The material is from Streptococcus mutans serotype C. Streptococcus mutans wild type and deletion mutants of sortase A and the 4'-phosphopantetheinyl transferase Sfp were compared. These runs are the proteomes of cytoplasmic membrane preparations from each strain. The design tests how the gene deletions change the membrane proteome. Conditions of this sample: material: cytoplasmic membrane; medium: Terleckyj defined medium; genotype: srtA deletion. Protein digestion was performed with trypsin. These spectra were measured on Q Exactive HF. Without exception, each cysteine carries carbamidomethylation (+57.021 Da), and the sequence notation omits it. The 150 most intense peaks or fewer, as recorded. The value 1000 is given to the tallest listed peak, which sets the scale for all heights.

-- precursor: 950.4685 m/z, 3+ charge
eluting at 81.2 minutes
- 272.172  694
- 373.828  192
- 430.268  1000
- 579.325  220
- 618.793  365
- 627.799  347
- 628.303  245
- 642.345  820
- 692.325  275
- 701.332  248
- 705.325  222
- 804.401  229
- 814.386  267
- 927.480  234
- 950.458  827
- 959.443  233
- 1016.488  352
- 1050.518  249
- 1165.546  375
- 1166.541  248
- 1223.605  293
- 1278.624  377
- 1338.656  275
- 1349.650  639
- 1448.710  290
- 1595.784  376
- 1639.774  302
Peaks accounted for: 579.325 (y4+) | 1050.518 (y8+) | 1165.546 (y9+ +D) | 1278.624 (y10+ +L) | 1349.650 (y11+ +A) | 1448.710 (y12+ +V) | 1595.784 (y13+ +F) | 959.443 (b8+) | 1016.488 (b9+ +G) | 627.799 (b11++ +HT) | 701.332 (b12++ +F) | 618.793 (b11-H2O++) | 692.325 (b12-H2O++) | 628.303 (b11++ isotope) | 1166.541 (y9+ isotope)
Sequence: VREMTLNDGHTFVALDQVEDEFKR - 0.90
Calculated monoisotopic mass: 2848.3814 Da; Explained intensity: 47%; Bond coverage: 9 of 23; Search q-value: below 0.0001; Organism: Streptococcus mutans; Residues the ladder does not order: V1-D8, H10-T11, Q17-D20, E21-R24